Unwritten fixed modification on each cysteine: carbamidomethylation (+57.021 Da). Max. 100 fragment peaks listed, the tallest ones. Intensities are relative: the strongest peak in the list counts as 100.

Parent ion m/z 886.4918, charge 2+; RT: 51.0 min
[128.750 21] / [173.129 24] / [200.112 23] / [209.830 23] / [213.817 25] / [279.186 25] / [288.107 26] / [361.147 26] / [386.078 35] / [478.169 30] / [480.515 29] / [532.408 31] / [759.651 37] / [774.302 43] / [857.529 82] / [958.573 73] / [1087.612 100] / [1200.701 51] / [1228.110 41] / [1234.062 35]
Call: TVEELLETGLIQVATR (strong, 90%)
Modifications: none
Error: -2.1 ppm
Share of listed intensity explained: 42%
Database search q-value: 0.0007
Source protein: Kinectin (Ktn1, Q61595)
Position in protein: 749-764
Organism: Mus musculus
Observed mass: 1770.969 Da
Interpreted peaks: {"1087.61": "y10", "857.53": "y8", "958.57": "y9", "1200.70": "y11", "173.13": "a2"}

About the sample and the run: Species of origin: Mus musculus. Conditions of this sample: strain: B16F10; material: cells; genotype: stable expression of TurboID-MFN2; extract: streptavidin pull-down of biotinylated proteins. The sample was digested using trypsin. The spectra come from Q Exactive, and fragmentation was by HCD.